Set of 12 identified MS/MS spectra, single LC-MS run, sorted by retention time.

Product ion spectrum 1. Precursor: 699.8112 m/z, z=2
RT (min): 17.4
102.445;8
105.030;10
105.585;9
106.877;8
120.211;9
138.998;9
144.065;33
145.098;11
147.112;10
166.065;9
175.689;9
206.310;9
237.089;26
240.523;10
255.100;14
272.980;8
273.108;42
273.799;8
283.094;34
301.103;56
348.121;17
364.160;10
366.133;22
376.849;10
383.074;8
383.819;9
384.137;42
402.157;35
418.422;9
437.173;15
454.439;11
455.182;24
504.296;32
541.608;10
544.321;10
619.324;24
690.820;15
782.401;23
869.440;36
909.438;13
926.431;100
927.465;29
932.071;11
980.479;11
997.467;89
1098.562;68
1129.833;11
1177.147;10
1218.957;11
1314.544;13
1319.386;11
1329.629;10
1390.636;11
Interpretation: [Acetyl]-EETAGSYDSRNK
Probability correct: 0.99
Modified residues: acetylation on the N-terminus
Intensity explained: 44%
Explained peaks: a1 at 144.07 | y1 at 147.11 | a2 at 273.11 | b2-H2O at 283.09 | b2 at 301.10 | b3-H2O at 384.14 | b4-H2O at 455.18 | y4 at 504.30 | y5 at 619.32 | y8 at 926.43 | y9 at 997.47

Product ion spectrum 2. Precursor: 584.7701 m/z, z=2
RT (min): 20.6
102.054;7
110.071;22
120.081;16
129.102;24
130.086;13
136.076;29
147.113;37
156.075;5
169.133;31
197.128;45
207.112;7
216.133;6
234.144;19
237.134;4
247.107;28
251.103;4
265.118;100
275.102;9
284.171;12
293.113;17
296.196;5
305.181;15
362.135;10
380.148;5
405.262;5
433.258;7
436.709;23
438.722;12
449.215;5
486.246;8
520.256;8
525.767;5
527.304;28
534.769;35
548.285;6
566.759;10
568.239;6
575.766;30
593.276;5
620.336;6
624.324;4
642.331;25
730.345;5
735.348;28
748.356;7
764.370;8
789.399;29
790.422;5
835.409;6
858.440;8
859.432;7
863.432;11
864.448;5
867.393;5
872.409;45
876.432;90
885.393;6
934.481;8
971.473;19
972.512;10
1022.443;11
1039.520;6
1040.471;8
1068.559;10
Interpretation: EYSFDSRHK
Probability correct: 0.99
Modified residues: none
Intensity explained: 51%
Explained peaks: a1 at 102.05 | imm. H at 110.07 | imm. F at 120.08 | y1-H2O at 129.10 | y1-NH3 at 130.09 | imm. Y at 136.08 | y1 at 147.11 | internal-YS at 251.10 | a2 at 265.12 | b2-H2O at 275.10 | y2 at 284.17 | b2 at 293.11 | b3-H2O at 362.14 | b3 at 380.15 | y7++ at 438.72 | y8++ at 520.26 | y4 at 527.30 | prec-H2O++ at 575.77 | y5-H2O at 624.32 | y5 at 642.33 | y6 at 789.40 | y7 at 876.43

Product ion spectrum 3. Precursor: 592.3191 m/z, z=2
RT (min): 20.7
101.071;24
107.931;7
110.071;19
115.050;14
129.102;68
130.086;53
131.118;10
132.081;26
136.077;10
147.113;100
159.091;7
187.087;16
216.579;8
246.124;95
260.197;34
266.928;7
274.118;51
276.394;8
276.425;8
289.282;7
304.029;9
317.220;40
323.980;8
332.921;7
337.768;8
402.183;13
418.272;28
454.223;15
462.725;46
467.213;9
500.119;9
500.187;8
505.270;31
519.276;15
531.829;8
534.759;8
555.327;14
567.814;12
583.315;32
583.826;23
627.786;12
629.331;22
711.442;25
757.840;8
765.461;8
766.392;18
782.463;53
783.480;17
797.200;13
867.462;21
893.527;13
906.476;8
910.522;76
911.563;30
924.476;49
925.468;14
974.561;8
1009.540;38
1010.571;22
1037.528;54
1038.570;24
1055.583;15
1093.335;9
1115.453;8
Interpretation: SWQARHTGIK
Probability correct: 0.99
Modified residues: none
Intensity explained: 58%
Explained peaks: imm. Q at 101.07 | imm. H at 110.07 | y1-H2O at 129.10 | y1-NH3 at 130.09 | y1 at 147.11 | imm. W at 159.09 | a2 at 246.12 | y2 at 260.20 | b2 at 274.12 | y3 at 317.22 | b3 at 402.18 | y4 at 418.27 | b8++ at 462.73 | b9++ at 519.28 | y5 at 555.33 | prec-H2O++ at 583.32 | y7 at 782.46 | y8 at 910.52 | a9 at 1009.54 | b9 at 1037.53

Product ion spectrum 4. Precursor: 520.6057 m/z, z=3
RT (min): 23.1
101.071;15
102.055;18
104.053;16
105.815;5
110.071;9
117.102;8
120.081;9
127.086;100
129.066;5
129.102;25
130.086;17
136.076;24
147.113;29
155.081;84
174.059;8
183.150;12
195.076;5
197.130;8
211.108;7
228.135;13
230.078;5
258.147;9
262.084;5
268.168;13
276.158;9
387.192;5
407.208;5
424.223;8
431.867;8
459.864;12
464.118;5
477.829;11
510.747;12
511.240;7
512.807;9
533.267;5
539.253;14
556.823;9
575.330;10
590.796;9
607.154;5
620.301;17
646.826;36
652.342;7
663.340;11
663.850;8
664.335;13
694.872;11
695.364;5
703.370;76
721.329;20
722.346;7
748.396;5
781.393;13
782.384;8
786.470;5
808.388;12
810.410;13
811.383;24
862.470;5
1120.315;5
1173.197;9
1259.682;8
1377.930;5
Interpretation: GPLLRSQSTSEQEK
Probability correct: 0.90
Modified residues: none
Intensity explained: 52%
Explained peaks: imm. Q at 101.07 | imm. E at 102.06 | a2 at 127.09 | y1-H2O at 129.10 | y1-NH3 at 130.09 | y1 at 147.11 | b2 at 155.08 | y2-H2O at 258.15 | b3 at 268.17 | y2 at 276.16 | y3-NH3 at 387.19 | y5 at 620.30 | y11++ at 646.83 | y12++ at 703.37 | y6 at 721.33

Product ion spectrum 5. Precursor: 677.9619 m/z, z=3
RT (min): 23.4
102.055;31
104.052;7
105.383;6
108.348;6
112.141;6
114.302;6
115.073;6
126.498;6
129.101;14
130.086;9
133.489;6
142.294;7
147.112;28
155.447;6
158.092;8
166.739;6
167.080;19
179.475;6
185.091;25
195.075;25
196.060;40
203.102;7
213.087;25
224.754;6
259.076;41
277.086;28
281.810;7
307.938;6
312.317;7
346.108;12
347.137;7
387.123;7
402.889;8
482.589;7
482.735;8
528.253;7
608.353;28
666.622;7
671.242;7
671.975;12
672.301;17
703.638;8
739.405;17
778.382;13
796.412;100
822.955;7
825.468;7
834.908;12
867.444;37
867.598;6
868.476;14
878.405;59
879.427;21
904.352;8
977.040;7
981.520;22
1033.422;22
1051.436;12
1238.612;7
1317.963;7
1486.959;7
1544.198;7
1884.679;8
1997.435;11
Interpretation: EM[Oxidation]SNC[Carbamidomethyl]RAGENAGMGRFTK
Probability correct: 0.90
Modified residues: oxidation on M2 and carbamidomethylation on C5
Intensity explained: 50%
Explained peaks: a1 at 102.06 | imm. M at 104.05 | y1-H2O at 129.10 | y1-NH3 at 130.09 | y1 at 147.11 | b2-CH4SO at 213.09 | b2-H2O at 259.08 | b2 at 277.09 | b3-H2O at 346.11 | y9-NH3++ at 482.74 | y5 at 608.35 | prec-NH3+++ at 672.30 | y6 at 739.41 | y7 at 796.41 | y8 at 867.44 | y16++ at 878.41 | b8-H2O at 904.35 | y12 at 1238.61

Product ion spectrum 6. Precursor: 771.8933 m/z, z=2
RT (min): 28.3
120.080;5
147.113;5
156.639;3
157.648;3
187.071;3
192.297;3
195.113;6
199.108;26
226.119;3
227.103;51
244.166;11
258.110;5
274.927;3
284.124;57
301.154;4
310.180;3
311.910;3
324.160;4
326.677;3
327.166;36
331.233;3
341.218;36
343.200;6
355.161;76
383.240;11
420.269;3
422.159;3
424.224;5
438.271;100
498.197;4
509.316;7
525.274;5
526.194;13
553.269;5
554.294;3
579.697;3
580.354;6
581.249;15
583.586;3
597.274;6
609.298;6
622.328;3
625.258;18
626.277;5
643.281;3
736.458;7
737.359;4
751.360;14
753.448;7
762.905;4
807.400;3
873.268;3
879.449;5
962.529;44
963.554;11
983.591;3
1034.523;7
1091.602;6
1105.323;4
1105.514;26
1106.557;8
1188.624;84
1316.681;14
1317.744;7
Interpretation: PEGAPEPEGVAAPPPK
Probability correct: 0.99
Modified residues: none
Intensity explained: 69%
Explained peaks: y1 at 147.11 | internal-EG at 187.07 | internal-PP at 195.11 | a2 at 199.11 | internal-GAP at 226.12 | b2 at 227.10 | y2 at 244.17 | internal-EGA at 258.11 | b3 at 284.12 | a4 at 327.17 | y3 at 341.22 | b4 at 355.16 | y4 at 438.27 | y10 at 962.53 | b12 at 1105.51 | y12 at 1188.62 | y14 at 1316.68

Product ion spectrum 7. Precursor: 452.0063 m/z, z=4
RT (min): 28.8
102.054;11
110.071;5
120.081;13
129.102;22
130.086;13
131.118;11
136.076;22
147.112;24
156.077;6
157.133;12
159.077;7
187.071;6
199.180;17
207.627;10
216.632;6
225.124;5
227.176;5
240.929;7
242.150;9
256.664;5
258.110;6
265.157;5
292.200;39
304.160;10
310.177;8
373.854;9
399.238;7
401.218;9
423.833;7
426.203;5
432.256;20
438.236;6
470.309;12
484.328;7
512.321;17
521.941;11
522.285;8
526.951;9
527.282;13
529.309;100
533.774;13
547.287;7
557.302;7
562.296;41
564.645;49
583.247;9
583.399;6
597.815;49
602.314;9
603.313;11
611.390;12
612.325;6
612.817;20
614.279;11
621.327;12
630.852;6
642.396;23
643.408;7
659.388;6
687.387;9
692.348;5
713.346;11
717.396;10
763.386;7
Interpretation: LLREVAGTRVYDERK
Probability correct: 0.99
Modified residues: none
Intensity explained: 44%
Explained peaks: imm. E at 102.05 | y1-H2O at 129.10 | y1-NH3 at 130.09 | imm. Y at 136.08 | y1 at 147.11 | a2 at 199.18 | y3-H2O++ at 207.63 | y3++ at 216.63 | b2 at 227.18 | b4++ at 256.66 | internal-LRE at 399.24 | y3 at 432.26 | a4 at 484.33 | b4 at 512.32 | y13+++ at 526.95 | y13+++ iso1 at 527.28 | y4 at 547.29 | y9++ at 562.30 | y14+++ at 564.65 | y10++ at 597.82 | b5 at 611.39 | b12++ at 687.39 | y5-H2O at 692.35
Looks chimeric with: IQEENVIPREK [z=3] - b2 at 242.15 | y4 at 529.31 | b5 at 614.28 | y5 at 642.40 | b6 at 713.35

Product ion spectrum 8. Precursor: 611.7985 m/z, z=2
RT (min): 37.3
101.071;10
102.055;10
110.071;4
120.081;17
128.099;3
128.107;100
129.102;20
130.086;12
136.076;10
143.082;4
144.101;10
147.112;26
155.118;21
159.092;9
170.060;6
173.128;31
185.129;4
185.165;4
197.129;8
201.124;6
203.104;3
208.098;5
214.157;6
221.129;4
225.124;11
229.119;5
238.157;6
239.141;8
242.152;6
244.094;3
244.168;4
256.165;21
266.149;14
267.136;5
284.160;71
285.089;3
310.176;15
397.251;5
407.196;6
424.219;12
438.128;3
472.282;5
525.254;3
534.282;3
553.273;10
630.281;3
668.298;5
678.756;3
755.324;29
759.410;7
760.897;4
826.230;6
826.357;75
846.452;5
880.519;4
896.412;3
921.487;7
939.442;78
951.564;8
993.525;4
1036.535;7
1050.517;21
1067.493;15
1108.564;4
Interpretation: [Acetyl]-LQIASDENYK
Probability correct: 0.99
Modified residues: acetylation on the N-terminus
Intensity explained: 66%
Explained peaks: imm. Q at 101.07 | imm. E at 102.06 | a1 at 128.11 | y1-H2O at 129.10 | y1-NH3 at 130.09 | imm. Y at 136.08 | y1 at 147.11 | internal-IA at 185.13 | internal-QI-CO at 214.16 | internal-QI at 242.15 | internal-EN at 244.09 | a2 at 256.17 | b2-H2O at 266.15 | b2-NH3 at 267.14 | b2 at 284.16 | y2 at 310.18 | y3-NH3 at 407.20 | y3 at 424.22 | y9-H2O++ at 525.25 | y6 at 755.32 | y7 at 826.36 | y8 at 939.44 | y9 at 1067.49

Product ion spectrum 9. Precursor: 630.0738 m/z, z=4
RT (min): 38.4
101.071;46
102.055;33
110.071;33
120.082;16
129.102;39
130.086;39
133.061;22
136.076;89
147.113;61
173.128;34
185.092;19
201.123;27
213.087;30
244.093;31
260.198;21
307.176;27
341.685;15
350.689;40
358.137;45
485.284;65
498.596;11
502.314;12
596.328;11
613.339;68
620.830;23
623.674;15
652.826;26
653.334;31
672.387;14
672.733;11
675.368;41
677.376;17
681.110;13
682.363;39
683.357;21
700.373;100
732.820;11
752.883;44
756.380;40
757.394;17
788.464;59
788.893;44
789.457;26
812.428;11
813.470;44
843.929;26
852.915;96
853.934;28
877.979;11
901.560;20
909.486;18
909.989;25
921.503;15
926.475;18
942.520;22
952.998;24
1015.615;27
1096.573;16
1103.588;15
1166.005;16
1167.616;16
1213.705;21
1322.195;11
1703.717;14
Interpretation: QRSLQSLEASLHAM[Oxidation]ESTRESLK
Probability correct: 0.90
Modified residues: oxidation on M14
Intensity explained: 49%
Explained peaks: a1 at 101.07 | imm. E at 102.06 | imm. H at 110.07 | y1-H2O at 129.10 | y1-NH3 at 130.09 | y1 at 147.11 | internal-SL-CO at 173.13 | internal-SL at 201.12 | y2 at 260.20 | b5++ at 307.18 | b6-H2O++ at 341.69 | b6++ at 350.69 | b4 at 485.28 | b5 at 613.34 | y11++ at 652.83 | y11++ iso1 at 653.33 | b6-H2O at 682.36 | b6-NH3 at 683.36 | b6 at 700.37 | y13++ at 752.88 | b7 at 813.47 | y15++ at 852.92

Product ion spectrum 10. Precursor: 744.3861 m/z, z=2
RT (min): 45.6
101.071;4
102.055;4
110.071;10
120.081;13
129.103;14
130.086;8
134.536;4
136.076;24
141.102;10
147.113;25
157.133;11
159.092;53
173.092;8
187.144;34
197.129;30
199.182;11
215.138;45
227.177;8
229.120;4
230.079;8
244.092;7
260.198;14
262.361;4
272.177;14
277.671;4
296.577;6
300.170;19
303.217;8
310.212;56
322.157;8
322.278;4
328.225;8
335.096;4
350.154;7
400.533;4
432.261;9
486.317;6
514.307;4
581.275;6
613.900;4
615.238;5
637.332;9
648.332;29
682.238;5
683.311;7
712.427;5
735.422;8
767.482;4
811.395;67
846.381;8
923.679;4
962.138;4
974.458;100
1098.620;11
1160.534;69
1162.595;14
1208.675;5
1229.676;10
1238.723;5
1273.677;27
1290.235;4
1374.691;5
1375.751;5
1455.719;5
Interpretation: LTLWYYSEERK
Probability correct: 0.90
Modified residues: none
Intensity explained: 66%
Explained peaks: imm. E at 102.06 | y1-H2O at 129.10 | y1-NH3 at 130.09 | imm. Y at 136.08 | y1 at 147.11 | imm. W at 159.09 | a2 at 187.14 | b2-H2O at 197.13 | b2 at 215.14 | internal-LW-CO at 272.18 | internal-LW at 300.17 | y2 at 303.22 | b3-H2O at 310.21 | b3 at 328.23 | y3 at 432.26 | b4 at 514.31 | y5 at 648.33 | y6 at 811.40 | y7 at 974.46 | y8 at 1160.53 | y10 at 1374.69

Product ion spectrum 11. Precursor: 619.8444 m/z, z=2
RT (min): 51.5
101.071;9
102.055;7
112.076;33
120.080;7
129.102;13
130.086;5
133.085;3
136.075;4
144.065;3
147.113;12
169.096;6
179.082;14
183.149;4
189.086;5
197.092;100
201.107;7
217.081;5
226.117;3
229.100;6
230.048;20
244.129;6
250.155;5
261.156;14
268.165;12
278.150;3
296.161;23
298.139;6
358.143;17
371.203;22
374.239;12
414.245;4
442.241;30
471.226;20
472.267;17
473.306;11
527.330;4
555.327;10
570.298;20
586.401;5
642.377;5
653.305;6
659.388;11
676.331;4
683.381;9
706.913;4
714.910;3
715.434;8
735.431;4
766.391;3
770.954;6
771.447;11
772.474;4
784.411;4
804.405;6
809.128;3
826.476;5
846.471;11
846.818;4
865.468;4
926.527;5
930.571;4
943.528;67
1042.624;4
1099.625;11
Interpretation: [Acetyl]-PGVPMEIVLNK
Probability correct: 0.99
Modified residues: acetylation on the N-terminus
Intensity explained: 67%
Explained peaks: imm. E at 102.06 | a1 at 112.08 | y1-H2O at 129.10 | y1-NH3 at 130.09 | y1 at 147.11 | a2 at 169.10 | b2-H2O at 179.08 | b2 at 197.09 | internal-PM-CO at 201.11 | internal-PM at 229.10 | y2-NH3 at 244.13 | y2 at 261.16 | a3 at 268.17 | b3-H2O at 278.15 | b3 at 296.16 | internal-PME at 358.14 | y3 at 374.24 | internal-PMEI at 471.23 | y8++ at 472.27 | y4 at 473.31 | internal-PMEIV at 570.30 | y5 at 586.40 | b6 at 653.31 | internal-PMEIVL at 683.38 | y6 at 715.43 | b7 at 766.39 | y7 at 846.47 | y8 at 943.53 | y10 at 1099.63

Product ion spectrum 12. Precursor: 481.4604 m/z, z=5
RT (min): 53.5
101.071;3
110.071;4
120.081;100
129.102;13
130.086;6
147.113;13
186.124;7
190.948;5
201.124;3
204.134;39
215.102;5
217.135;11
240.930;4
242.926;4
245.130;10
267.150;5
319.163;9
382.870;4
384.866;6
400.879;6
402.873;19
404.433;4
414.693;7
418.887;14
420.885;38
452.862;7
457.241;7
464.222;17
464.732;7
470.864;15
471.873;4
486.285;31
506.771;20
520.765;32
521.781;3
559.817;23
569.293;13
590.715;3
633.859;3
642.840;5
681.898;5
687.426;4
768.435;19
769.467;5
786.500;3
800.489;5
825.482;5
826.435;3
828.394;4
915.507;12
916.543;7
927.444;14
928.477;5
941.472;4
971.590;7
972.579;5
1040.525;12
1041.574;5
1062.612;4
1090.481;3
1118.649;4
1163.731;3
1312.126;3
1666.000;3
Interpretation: VDSHFRQGIPFFGQVRLVDGK with an M+1 precursor
Probability correct: 0.90
Modified residues: none
Intensity explained: 56%
Explained peaks: imm. Q at 101.07 | imm. H at 110.07 | imm. F at 120.08 | y1-H2O at 129.10 | y1-NH3 at 130.09 | y1 at 147.11 | y2-H2O at 186.12 | y2 at 204.13 | b2 at 215.10 | internal-PF-CO at 217.14 | internal-PF at 245.13 | y3 at 319.16 | b8++ at 464.22 | y9++ at 486.29 | b9++ at 520.77 | y10++ at 559.82 | b10++ at 569.29 | b11++ at 642.84 | y6 at 687.43 | y7-NH3 at 769.47 | b8 at 927.44 | b9 at 1040.53 | y10 at 1118.65

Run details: Taxon: Homo sapiens. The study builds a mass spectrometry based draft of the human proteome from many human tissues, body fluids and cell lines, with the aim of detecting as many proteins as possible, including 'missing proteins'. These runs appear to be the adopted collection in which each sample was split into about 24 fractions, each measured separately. Proteolysis was carried out with trypsin. Fragmentation was carried out by HCD.